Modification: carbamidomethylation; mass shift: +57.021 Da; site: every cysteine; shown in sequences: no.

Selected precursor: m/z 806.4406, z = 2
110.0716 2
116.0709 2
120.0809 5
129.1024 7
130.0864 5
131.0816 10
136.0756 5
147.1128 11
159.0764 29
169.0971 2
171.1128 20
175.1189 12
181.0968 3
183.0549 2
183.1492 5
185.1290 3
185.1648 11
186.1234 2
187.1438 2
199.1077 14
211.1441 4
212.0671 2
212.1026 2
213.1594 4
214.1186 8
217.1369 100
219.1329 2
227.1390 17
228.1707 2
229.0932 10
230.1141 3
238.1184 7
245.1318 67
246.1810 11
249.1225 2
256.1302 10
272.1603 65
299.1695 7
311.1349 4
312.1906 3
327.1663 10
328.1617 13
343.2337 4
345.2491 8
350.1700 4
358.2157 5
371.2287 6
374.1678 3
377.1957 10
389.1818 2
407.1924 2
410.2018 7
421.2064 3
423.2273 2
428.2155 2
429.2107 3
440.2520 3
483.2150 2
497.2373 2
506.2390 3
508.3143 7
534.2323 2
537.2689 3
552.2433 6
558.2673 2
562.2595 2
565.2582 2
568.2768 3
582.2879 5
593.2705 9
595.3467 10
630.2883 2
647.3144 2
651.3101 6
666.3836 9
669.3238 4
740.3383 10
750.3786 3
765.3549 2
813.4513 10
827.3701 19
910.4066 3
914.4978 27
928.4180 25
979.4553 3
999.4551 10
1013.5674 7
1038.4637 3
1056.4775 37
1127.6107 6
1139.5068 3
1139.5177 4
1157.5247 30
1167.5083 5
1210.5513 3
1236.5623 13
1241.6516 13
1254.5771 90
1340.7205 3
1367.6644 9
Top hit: SALVNNVTFASYVVK, 99%
Calculated mass: 1610.8668 Da
Error: -0.1 ppm
Intensity explained: 30%
Bond coverage: 13 of 14
Measured neutral mass: 1610.867 Da
Order not shown by the fragments: S1-A2
Peak annotations:
120.0809	imm F
129.1024	y(1)-H2O
130.0864	y(1)-NH3
131.0816	a(2)
136.0756	imm Y
147.1128	y(1)
159.0764	b(2)
228.1707	y(2)-H2O
246.1810	y(2)
272.1603	b(3)
328.1617	internal VNN
343.2337	a(4)
345.2491	y(3)
350.1700	internal SYV
371.2287	b(4)
407.1924	internal TFAS
421.2064	internal ASYV
429.2107	internal NNVT
508.3143	y(4)
582.2879	b(6)-NH3
595.3467	y(5)
666.3836	y(6)
813.4513	y(7)
914.4978	y(8)
1013.5674	y(9)
1127.6107	y(10)
1241.6516	y(11)
1340.7205	y(12)

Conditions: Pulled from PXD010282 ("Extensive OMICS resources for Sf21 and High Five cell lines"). The study covers Spodoptera frugiperda and Trichoplusia ni. Sample details: strain: Sf21; material: cells; extract: tryptic peptides, high pH reversed-phase prefractionated; method: MaxQuant Andromeda peak list, HCD FTMS. The peptides result from digestion with trypsin. Where isotope peaks gave a fragment's charge, it was converted to its singly charged m/z.